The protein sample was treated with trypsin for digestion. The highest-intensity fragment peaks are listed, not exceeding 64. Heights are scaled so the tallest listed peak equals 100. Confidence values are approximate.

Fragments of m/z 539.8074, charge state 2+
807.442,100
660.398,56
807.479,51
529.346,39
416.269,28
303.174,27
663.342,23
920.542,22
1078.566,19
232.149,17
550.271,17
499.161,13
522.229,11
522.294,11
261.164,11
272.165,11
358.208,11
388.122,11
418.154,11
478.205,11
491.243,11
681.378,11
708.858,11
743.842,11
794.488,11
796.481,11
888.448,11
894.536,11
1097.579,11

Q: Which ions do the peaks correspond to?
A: 272.165 b3+; 303.174 y3+; 416.269 y4+; 529.346 y5+; 550.271 b5+; 660.398 y6+; 663.342 b6+; 807.442 y7+; 920.542 y8+

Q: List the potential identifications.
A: SAIFMLLAGR (very strong)